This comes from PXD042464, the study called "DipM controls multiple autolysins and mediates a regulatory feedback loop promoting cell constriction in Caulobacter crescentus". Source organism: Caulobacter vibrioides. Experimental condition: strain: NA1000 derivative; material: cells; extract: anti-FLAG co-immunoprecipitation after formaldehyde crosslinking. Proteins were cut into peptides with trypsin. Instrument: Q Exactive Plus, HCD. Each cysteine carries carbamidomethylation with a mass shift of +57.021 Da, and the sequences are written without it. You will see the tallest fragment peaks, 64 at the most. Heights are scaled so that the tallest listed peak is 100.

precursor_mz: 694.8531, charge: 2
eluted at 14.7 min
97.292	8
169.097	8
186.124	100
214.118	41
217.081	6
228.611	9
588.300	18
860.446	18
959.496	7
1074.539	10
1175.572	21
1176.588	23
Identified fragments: 860.446 -> y7+ | 1074.539 -> y9+ +DV | 588.300 -> y10++ +T | 214.118 -> b2+ +NV | 186.124 -> a2+ | 217.081 -> int(TD)
Sequence: NVTDVDDKINQK, probability 90%
Elemental formula: C57H97N17O23; Theoretical neutral mass: 1387.6943 Da; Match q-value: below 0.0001; Taxon: Caulobacter vibrioides